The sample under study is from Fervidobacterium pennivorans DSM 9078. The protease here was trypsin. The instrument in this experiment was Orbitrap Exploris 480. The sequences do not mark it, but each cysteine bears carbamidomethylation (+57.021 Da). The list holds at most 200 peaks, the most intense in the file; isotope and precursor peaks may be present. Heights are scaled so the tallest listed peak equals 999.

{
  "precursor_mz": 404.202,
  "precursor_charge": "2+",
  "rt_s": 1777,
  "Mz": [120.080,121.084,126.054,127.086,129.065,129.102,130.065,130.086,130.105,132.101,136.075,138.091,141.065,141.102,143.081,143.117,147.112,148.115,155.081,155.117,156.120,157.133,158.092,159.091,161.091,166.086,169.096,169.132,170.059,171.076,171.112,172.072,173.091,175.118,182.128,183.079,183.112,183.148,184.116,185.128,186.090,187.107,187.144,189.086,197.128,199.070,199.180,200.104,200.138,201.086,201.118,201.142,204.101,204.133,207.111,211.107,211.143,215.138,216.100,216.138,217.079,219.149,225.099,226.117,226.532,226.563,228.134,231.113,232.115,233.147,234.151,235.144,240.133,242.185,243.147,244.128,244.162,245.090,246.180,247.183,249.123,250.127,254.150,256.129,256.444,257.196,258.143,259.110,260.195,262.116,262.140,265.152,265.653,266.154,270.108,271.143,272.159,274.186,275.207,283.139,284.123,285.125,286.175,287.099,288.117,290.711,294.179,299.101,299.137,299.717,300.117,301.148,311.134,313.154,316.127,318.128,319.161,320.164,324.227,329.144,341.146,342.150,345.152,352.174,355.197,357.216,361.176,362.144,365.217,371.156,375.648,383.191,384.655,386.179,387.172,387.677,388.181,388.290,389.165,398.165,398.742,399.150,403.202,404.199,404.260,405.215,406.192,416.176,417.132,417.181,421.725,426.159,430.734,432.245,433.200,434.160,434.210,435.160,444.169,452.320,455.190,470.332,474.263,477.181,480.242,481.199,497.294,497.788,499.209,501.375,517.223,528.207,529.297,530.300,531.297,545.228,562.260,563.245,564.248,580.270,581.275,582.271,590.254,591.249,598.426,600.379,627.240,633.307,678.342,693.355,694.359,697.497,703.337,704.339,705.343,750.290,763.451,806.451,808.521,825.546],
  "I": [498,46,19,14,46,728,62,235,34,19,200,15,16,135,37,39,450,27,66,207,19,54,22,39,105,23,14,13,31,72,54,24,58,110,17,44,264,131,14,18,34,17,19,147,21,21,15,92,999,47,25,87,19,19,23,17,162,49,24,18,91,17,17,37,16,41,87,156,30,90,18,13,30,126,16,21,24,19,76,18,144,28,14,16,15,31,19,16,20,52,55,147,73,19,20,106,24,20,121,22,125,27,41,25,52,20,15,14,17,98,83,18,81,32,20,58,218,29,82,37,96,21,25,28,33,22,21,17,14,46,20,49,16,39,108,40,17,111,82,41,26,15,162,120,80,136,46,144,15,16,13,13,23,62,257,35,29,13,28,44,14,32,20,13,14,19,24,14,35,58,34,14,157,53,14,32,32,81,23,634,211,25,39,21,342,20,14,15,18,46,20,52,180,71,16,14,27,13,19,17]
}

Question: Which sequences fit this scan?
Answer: NIFNGDK, very strong

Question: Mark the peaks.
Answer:
147.112  y1
262.140  y2
319.161  y3
433.200  y4
580.270  y5
693.355  y6
228.134  b2
129.102  y1-H2O
130.086  y1-NH3
244.128  y2-H2O
301.148  y3-H2O
416.176  y4-NH3
562.260  y5-H2O
563.245  y5-NH3
211.107  b2-NH3
200.138  a2
404.199  parent²⁺
287.099  internal NGD
120.080  imm. F
121.084  imm. F iso1
130.105  y1-H2O iso1
148.115  y1 iso1
201.142  a2 iso1
320.164  y3 iso1
417.181  y4-NH3 iso1
564.248  y5-NH3 iso1
581.275  y5 iso1
694.359  y6 iso1

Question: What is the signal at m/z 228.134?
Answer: The peak at m/z 228.134 belongs to b2, i.e. the first 2 residues (NI), charge 1+.